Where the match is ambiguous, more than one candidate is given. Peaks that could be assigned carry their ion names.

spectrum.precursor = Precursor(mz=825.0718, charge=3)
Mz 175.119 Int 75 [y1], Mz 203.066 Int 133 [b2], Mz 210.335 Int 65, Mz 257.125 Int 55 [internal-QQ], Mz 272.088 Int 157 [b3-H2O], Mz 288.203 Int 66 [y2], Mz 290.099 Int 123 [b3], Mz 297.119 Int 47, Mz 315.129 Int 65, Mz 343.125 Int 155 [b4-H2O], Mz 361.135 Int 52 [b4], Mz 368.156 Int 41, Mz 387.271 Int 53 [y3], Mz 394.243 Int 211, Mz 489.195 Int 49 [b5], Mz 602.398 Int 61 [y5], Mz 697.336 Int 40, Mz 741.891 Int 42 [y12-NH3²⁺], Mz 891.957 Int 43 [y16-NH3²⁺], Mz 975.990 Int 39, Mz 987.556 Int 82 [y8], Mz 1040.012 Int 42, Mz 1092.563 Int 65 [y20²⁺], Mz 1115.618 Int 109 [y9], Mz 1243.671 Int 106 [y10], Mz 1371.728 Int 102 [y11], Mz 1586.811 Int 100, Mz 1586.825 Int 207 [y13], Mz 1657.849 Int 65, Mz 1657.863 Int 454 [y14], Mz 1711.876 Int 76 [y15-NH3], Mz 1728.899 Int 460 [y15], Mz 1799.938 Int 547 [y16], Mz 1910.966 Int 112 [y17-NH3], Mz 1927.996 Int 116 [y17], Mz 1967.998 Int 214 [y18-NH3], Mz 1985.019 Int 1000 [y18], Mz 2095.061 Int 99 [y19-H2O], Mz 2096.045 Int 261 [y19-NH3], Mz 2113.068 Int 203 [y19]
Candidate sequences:
#1 SDSAQGQAAASQQQQQQESKVLR, 0.99
Elemental formula: C98H165N35O40; Share of listed intensity explained: 88%; Organism: Nitrososphaera viennensis; Observed mass: 2472.194 Da; Order taken from the database: S1-D2, S11-Q12, Q16-E18, S19-K20

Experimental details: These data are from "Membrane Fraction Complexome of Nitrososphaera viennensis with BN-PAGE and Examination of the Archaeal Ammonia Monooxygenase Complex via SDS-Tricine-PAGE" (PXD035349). The sample originates from Nitrososphaera viennensis EN76. The study characterises the membrane protein complexes of the ammonia-oxidizing archaeon Nitrososphaera viennensis to determine the subunit composition of the ammonia monooxygenase (AMO) complex. Membrane proteins from bioreactor-grown cells were separated by blue native PAGE, and gel bands were analysed by proteomics. The main AMO band was further resolved by SDS-Tricine-PAGE, and an AmoC band was digested with trypsin, chymotrypsin or GluC to distinguish AmoC homologs. Recorded for this sample: strain: EN76; material: membrane fraction; medium: freshwater medium with ammonium chloride and pyruvate; setting: continuous bioreactor culture; extract: n-dodecyl-beta-D-maltoside solubilised membrane proteins, gel bands. The digestion used trypsin. Instrument | Q Exactive HF. Fragment peaks have been charge-reduced to 1+ wherever their charge could be determined.